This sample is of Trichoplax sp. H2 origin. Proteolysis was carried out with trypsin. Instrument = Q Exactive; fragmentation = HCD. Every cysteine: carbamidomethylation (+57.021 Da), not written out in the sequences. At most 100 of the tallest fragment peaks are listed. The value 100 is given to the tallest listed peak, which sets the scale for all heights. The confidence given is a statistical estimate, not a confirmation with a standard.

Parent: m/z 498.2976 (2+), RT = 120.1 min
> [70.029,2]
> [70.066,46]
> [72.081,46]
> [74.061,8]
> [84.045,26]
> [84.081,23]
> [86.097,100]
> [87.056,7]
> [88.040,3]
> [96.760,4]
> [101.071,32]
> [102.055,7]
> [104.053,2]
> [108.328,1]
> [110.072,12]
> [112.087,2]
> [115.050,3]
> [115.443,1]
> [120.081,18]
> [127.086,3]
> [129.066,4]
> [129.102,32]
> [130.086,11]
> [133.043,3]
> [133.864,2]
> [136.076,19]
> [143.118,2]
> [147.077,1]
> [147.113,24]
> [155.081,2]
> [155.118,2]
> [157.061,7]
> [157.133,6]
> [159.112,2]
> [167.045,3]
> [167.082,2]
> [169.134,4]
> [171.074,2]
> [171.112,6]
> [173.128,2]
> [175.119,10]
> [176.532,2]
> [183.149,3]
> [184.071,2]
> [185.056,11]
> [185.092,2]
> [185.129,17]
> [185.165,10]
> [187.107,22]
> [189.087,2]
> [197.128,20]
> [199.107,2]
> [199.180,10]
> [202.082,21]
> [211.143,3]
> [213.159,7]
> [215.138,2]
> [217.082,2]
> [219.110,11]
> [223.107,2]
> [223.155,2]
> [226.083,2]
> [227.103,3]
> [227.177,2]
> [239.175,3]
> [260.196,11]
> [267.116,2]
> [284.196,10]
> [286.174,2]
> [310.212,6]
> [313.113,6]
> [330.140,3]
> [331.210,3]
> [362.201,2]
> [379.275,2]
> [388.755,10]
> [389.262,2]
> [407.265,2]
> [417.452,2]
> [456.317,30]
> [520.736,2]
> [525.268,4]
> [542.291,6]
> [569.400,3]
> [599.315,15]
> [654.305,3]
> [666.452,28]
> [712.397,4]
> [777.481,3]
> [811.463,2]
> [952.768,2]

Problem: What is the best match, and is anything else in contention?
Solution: SNQPLPVLK
How sure: 99%

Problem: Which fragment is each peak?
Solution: 86.097 -> L/I immonium, 72.081 -> V immonium, 70.066 -> P immonium, 101.071 -> Q immonium, 129.102 -> y1-H2O, 456.317 -> y4, 666.452 -> y6, 84.045 -> Q-NH3 immonium, 147.113 -> y1, 84.081 -> K-NH3 immonium, 202.082 -> b2, 197.128 -> int. PV, 260.196 -> y2, 185.056 -> b2-NH3, 130.086 -> y1-NH3, 185.165 -> int. VL-CO, 213.159 -> int. VL, 87.056 -> N immonium, 310.212 -> int. LPV, 313.113 -> b3-NH3, 169.134 -> int. PV-CO, 211.143 -> int. PL, 777.481 -> y7-NH3, 330.140 -> b3, 183.149 -> int. PL-CO, 569.400 -> y5, 407.265 -> int. PLPV, 184.071 -> b2-H2O

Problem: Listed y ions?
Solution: y1, y2, y4, y5 and y6.